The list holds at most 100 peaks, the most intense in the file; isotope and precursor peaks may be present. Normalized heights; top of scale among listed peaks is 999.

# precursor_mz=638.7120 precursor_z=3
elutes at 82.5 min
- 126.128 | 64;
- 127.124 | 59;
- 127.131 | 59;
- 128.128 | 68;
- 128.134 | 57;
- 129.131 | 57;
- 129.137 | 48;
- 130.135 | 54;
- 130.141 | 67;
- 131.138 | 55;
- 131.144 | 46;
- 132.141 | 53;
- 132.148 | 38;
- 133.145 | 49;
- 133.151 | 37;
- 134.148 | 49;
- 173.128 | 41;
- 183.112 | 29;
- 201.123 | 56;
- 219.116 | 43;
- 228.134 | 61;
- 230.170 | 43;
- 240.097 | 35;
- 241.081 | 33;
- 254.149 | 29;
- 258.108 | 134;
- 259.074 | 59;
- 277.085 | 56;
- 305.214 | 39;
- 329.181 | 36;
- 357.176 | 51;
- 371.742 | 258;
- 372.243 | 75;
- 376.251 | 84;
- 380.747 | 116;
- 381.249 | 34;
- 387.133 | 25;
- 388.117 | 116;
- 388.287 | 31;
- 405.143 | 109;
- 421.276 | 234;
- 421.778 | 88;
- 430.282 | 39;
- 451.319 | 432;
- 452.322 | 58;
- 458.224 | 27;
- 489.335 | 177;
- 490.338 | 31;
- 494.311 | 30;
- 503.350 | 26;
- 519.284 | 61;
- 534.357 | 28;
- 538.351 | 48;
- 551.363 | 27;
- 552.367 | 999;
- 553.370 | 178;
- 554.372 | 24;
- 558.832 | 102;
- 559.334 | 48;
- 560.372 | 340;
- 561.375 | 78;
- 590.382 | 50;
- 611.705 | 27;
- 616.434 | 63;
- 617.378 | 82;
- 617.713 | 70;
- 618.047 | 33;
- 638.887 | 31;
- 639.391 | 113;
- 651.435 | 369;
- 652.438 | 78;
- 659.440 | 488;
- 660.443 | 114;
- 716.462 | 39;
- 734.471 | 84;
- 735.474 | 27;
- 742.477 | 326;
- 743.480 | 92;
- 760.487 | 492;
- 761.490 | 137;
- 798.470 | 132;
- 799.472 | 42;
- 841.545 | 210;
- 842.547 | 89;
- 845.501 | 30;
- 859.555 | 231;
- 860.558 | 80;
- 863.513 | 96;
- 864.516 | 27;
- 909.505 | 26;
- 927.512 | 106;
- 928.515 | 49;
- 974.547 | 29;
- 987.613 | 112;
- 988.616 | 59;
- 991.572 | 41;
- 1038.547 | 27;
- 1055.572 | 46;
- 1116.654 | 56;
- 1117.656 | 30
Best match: (+304.21)-AIAVTVQEM(+15.99)VTK(+304.21) 99%
Modified residues: a TMTpro tag on the N-terminus, oxidation on M9 and a TMTpro tag on K12; Theoretical neutral mass: 1913.1153 Da; Intensity explained: 82%; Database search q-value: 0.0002; From protein: Talin-1 (TLN1, Q9Y490); Protein positions: 1863-1874; Order not fixed by the main ion series: none
Peak annotations:
mz,ion
126.128,tag reporter
127.124,tag reporter
127.131,tag reporter
128.128,tag reporter
128.134,tag reporter
129.131,tag reporter
129.137,tag reporter
130.135,tag reporter
130.141,tag reporter
131.138,tag reporter
131.144,tag reporter
132.141,tag reporter
132.148,tag reporter
133.145,tag reporter
133.151,tag reporter
134.148,tag reporter
173.128,internal VT-CO
183.112,internal VT-H2O
201.123,internal VT
228.134,internal VQ
240.097,internal QE-H2O
258.108,internal QE
259.074,internal EM(+15.99)-H2O
277.085,internal EM(+15.99)
305.214,whole tag
329.181,internal TVQ
357.176,internal VQE
376.251,b1
387.133,internal QEM(+15.99)-H2O
405.143,internal QEM(+15.99)
451.319,y1
452.322,y1 M+1
458.224,internal TVQE
489.335,b2
490.338,b2 M+1
519.284,y6-H2O²⁺
534.357,y2-H2O
552.367,y2
553.370,y2 M+1
554.372,y2 M+2
560.372,b3
561.375,b3 M+1
617.378,prec-CH4SO³⁺
617.713,prec-CH4SO³⁺ M+1
618.047,prec-CH4SO³⁺ M+2
651.435,y3
652.438,y3 M+1
659.440,b4
660.443,b4 M+1
734.471,y4-CH4SO
735.474,y4-CH4SO M+1
742.477,b5-H2O
743.480,b5-H2O M+1
760.487,b5
761.490,b5 M+1
798.470,y4
799.472,y4 M+1
841.545,b6-H2O
842.547,b6-H2O M+1
859.555,b6
860.558,b6 M+1
863.513,y5-CH4SO
864.516,y5-CH4SO M+1
909.505,y5-H2O
927.512,y5
928.515,y5 M+1
987.613,b7
988.616,b7 M+1
991.572,y6-CH4SO
1038.547,y6-NH3
1055.572,y6
1116.654,b8
1117.656,b8 M+1

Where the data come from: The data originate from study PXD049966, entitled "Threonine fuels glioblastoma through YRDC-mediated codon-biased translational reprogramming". The biological source of the sample is Homo sapiens. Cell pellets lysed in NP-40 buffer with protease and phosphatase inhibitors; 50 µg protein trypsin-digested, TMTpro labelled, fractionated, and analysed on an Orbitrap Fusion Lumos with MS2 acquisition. The proteins underwent trypsin digestion. These are HCD spectra acquired on Orbitrap Fusion Lumos.